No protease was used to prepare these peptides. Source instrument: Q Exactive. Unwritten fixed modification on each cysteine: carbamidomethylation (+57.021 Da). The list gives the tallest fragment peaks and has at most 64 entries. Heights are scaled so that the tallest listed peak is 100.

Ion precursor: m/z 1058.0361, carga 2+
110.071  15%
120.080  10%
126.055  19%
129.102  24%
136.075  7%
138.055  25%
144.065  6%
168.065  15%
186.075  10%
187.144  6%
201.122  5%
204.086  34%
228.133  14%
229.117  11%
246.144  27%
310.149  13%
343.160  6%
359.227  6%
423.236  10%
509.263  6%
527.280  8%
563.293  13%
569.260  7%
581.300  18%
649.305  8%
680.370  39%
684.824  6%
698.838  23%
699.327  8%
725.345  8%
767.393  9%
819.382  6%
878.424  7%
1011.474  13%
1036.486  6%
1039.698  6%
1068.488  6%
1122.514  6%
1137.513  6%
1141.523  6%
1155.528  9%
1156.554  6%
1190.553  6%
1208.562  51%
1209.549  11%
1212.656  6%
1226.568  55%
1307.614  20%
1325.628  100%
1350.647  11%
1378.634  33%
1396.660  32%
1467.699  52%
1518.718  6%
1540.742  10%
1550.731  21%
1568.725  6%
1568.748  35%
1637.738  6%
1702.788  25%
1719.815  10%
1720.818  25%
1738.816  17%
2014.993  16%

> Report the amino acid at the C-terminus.
Leucine or isoleucine (L/I).

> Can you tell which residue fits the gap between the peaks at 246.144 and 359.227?
Gap 113.083: leucine or isoleucine (L/I), residue mass 113.084.

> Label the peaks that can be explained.
imm. H at 110.071, LS internal at 201.122, y(2)-H2O+ at 228.133, y(2)-NH3+ at 229.117, y(2)+ at 246.144, b(3)+ at 310.149, y(3)+ at 359.227, b(4)+ at 423.236, b(6)-H2O+ at 563.293, b(12)-H2O++ at 569.260, b(6)+ at 581.300, b(7)+ at 680.370, b(15)++ at 698.838, b(16)-H2O++ at 725.345, b(8)+ at 767.393, b(18)-H2O++ at 819.382, b(9)-H2O+ at 878.424, b(10)+ at 1011.474, b(11)+ at 1068.488, b(12)-H2O+ at 1137.513, b(12)+ at 1155.528, b(13)-H2O+ at 1208.562, b(13)+ at 1226.568, b(14)-H2O+ at 1307.614, b(14)+ at 1325.628, b(15)-H2O+ at 1378.634, b(15)+ at 1396.660, b(16)+ at 1467.699, b(17)-H2O+ at 1550.731, b(17)+ at 1568.748, b(19)-H2O+ at 1738.816

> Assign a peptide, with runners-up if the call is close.
TAHLSAVSEDGSAVAATSTINL
Confidence: confident

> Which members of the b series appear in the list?
b3, b4, b6, b7, b8, b10, b11, b12, b13, b14, b15, b16 and b17.